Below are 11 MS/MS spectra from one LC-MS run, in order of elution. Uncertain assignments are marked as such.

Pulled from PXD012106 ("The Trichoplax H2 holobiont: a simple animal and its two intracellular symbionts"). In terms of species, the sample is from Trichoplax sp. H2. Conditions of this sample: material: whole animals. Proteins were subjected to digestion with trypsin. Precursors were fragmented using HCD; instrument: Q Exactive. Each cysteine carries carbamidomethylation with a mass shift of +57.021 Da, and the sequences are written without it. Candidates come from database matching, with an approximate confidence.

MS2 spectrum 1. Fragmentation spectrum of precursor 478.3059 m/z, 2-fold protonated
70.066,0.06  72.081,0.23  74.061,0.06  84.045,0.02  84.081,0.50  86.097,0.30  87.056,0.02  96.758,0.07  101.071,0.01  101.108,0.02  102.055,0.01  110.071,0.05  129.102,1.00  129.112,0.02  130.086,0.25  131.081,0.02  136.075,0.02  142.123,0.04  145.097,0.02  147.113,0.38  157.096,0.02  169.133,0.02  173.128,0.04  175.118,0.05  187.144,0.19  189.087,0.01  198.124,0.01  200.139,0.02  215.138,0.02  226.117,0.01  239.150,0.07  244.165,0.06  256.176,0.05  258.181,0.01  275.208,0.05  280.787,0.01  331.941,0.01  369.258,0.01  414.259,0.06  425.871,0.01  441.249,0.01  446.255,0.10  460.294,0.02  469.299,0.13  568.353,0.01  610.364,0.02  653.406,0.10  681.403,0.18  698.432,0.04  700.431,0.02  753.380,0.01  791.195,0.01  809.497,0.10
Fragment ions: 129.102 [y1-H2O] | 84.081 [immonium K-NH3] | 147.113 [y1] | 86.097 [immonium L/I] | 130.086 [y1-NH3] | 72.081 [immonium V] | 681.403 [b7] | 469.299 [precursor-H2O++] | 653.406 [a7] | 809.497 [b8] | 239.150 [b2-NH3] | 70.066 [immonium P] | 275.208 [y2] | 256.176 [b2] | 610.364 [b6] | 129.112 [immonium R] | 700.431 [y7] | 101.108 [immonium K] | 200.139 [internal AK] | 258.181 [y2-NH3] | 369.258 [b3]
Call: VRLPSGAKK
Estimated probability: 0.75
Observed mass: 954.597 Da

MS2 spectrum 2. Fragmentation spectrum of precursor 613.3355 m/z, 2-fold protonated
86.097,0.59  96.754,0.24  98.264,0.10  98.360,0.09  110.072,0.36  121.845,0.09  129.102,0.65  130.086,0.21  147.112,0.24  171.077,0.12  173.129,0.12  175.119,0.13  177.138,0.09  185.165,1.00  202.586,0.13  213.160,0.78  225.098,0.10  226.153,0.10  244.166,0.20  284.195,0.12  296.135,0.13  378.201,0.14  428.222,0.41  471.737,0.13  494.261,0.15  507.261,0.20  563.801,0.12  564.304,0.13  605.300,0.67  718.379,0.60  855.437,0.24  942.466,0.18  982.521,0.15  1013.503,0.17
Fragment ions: none made
Call: unidentified
Observed mass: 1224.656 Da

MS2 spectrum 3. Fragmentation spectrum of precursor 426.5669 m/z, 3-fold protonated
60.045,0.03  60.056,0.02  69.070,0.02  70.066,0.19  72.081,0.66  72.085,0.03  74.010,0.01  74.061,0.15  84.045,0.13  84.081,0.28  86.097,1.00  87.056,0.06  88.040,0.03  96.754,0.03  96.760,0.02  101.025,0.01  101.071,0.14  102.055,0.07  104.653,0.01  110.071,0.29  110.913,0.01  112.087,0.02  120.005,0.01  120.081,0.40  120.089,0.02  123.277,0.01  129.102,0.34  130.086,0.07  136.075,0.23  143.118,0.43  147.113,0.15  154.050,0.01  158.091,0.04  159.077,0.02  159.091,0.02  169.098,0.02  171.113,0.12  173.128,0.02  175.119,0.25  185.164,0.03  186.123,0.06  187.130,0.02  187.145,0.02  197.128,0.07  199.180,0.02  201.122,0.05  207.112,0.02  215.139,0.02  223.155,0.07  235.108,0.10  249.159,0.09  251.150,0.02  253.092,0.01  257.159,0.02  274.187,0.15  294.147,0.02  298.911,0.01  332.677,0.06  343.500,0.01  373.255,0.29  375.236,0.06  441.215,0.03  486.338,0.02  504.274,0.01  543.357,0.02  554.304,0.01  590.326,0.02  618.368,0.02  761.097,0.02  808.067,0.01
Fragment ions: 86.097 [immonium L/I] | 72.081 [immonium V] | 143.118 [internal GL-CO] | 120.081 [immonium F] | 373.255 [y3] | 84.081 [immonium K-NH3] | 175.119 [y1] | 74.061 [immonium T] | 274.187 [y2] | 84.045 [immonium E-H2O] | 171.113 [internal GL] | 102.055 [immonium E] | 186.123 [b2] | 158.091 [y1-NH3] | 88.040 [immonium D] | 486.338 [y4] | 543.357 [y5] | 159.077 [internal TG] | 112.087 [immonium R-NH3] | 187.130 [y3++] | 257.159 [y2-NH3] | 169.098 [b2-NH3]
Call: GKFEGDTGLVVR
Estimated probability: 0.75
Observed mass: 1276.679 Da

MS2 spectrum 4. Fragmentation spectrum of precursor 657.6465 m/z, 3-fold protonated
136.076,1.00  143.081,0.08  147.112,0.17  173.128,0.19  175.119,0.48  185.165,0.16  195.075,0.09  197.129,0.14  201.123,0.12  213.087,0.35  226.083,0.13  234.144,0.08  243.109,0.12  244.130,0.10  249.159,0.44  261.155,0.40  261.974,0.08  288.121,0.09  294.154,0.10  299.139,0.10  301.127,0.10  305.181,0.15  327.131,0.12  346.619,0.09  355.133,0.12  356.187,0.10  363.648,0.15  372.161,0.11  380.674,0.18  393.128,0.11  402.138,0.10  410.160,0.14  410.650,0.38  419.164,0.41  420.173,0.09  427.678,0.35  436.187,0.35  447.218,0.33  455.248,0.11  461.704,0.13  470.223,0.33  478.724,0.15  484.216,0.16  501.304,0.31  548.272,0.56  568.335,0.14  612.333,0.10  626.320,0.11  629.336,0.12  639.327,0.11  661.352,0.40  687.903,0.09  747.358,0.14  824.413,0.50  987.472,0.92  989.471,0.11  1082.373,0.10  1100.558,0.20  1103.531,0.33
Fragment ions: none made
Call: no confident match
Observed mass: 1969.918 Da

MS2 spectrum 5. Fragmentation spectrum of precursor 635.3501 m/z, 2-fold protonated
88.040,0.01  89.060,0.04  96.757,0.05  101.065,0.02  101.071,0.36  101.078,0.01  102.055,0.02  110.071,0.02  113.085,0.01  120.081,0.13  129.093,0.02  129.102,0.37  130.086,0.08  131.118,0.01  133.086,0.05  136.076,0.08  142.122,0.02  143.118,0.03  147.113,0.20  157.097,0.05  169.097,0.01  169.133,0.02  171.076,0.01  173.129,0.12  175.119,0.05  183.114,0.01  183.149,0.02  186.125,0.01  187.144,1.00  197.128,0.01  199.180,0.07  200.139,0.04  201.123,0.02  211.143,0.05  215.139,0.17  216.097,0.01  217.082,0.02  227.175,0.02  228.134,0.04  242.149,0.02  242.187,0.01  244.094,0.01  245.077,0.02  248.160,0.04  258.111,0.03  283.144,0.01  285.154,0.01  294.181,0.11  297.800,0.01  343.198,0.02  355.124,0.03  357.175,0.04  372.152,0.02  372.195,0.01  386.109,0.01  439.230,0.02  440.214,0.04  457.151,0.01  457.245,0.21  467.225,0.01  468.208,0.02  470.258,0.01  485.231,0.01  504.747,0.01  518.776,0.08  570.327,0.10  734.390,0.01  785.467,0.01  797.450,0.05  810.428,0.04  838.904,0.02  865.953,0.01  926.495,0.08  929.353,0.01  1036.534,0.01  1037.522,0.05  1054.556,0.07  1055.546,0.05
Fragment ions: none made
Call: no confident match
Observed mass: 1268.686 Da

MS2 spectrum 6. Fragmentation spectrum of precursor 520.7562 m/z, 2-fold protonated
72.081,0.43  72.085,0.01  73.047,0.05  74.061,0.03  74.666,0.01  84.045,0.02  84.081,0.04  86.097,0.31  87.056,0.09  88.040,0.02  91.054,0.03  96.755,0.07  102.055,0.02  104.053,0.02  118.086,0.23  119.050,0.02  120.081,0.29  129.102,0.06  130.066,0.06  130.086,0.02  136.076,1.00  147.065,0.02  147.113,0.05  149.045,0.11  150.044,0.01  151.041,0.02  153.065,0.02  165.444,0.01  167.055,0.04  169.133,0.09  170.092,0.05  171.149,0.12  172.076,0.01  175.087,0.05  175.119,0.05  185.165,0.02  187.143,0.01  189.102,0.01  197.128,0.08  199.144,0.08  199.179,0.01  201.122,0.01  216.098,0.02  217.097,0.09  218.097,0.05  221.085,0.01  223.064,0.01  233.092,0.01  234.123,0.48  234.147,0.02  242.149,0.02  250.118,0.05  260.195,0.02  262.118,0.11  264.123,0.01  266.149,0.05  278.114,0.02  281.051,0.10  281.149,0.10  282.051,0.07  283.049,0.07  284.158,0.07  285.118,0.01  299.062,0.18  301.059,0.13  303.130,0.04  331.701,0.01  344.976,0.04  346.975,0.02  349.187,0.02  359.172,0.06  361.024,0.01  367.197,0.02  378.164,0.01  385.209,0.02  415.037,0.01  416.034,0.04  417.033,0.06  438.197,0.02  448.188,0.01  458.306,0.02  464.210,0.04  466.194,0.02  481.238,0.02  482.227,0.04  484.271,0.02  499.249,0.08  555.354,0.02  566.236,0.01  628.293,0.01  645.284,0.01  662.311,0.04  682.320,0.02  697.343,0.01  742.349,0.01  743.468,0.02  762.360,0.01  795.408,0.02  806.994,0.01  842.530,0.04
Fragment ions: none made
Call: none found
Observed mass: 1039.498 Da

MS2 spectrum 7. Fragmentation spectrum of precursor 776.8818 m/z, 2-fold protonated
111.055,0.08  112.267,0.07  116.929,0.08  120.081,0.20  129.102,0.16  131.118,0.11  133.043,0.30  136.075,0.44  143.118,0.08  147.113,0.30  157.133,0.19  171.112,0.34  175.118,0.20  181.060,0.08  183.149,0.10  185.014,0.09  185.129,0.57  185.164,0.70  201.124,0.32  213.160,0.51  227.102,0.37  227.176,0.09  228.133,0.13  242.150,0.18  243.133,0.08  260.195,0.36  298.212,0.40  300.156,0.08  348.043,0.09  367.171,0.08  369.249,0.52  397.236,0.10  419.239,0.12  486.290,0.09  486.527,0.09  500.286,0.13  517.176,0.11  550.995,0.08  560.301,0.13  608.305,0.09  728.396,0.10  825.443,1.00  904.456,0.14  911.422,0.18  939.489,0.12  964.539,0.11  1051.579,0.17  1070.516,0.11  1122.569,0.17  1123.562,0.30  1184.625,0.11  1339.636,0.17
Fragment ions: none made
Call: no confident match
Observed mass: 1551.749 Da
A peptide near this m/z would explain some peaks: AILALMNPPAVQDAK [z=2] - 147.113 [y1] | 185.129 [b2] | 298.212 [b3] | 369.249 [b4] | 560.301 [y5] | 728.396 [y7] | 825.443 [y8] | 939.489 [y9]

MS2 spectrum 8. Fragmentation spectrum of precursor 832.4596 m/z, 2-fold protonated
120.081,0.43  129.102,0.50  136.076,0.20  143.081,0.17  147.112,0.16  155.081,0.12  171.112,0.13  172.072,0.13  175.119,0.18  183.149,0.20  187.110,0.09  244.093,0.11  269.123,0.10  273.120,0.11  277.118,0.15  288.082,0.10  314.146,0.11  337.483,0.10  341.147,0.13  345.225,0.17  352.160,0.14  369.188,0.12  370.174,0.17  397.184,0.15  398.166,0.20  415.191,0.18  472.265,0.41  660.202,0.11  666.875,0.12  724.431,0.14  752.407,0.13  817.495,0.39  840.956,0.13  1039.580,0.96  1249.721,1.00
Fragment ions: 1249.721 [y11] | 1039.580 [y9] | 129.102 [y1-H2O] | 120.081 [immonium F] | 136.076 [immonium Y] | 398.166 [b5-NH3] | 415.191 [b5] | 370.174 [internal GNTP] | 143.081 [b2] | 147.112 [y1] | 397.184 [b5-H2O] | 724.431 [y6] | 752.407 [y14-H2O++] | 172.072 [internal GN] | 666.875 [y12-H2O++] | 314.146 [b4] | 273.120 [internal GNT]
Call: AAGNTPLPFAYTSLLK
Estimated probability: 0.90
Modified residues: none
Theoretical neutral mass: 1662.8981 Da
Intensity explained: 63%
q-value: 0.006
Observed mass: 1662.905 Da
Residues the ladder does not order: G3-N4, P6-L7, P8-A10, Y11-L15

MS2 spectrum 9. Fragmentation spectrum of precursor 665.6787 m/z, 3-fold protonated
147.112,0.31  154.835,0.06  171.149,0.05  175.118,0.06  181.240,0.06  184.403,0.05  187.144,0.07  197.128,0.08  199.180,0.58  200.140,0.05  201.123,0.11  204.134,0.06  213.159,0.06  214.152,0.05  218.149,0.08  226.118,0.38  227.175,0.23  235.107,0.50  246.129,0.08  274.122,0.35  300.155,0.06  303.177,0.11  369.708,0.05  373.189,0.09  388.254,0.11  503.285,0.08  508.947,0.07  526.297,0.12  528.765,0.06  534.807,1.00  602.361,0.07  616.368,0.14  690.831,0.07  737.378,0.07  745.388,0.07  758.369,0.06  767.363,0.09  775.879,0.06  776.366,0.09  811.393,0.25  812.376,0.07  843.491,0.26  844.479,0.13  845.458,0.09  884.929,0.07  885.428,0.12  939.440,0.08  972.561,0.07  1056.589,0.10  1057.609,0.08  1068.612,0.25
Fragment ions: 199.180 [a2] | 147.112 [y1] | 811.393 [y15++] | 227.175 [b2] | 885.428 [y16++ isotope] | 767.363 [y14-NH3++] | 884.929 [y16++] | 602.361 [y5] | 775.879 [y14++] | 204.134 [y2] | 300.155 [internal IEG]
Call: LIFAQGGVDFTDERIEGK
Estimated probability: 0.85
Modified residues: none
Theoretical neutral mass: 1994.0109 Da
Intensity explained: 26%
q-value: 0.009
Observed mass: 1994.014 Da
Residues the ladder does not order: Q5-E13, R14-E16

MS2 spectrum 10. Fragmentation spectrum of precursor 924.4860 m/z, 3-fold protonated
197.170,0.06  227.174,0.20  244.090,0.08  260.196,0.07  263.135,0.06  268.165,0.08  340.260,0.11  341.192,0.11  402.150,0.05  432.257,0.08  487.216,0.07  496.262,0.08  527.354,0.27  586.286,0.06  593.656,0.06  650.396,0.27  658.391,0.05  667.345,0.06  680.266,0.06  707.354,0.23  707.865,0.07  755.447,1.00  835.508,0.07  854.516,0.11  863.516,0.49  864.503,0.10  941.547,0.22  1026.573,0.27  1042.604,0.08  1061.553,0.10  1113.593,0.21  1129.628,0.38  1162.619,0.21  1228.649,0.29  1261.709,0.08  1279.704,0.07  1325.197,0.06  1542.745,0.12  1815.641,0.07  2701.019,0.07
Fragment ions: none made
Call: unidentified
Observed mass: 2770.436 Da

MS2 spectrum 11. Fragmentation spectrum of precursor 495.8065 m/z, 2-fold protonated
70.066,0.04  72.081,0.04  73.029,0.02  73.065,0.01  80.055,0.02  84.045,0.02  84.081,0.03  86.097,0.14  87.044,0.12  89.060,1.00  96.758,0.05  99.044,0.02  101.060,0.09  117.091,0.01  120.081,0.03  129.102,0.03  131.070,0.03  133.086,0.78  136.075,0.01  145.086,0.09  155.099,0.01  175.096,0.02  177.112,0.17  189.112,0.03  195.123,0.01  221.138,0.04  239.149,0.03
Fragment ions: none made
Call: no peptide assigned
Observed mass: 989.598 Da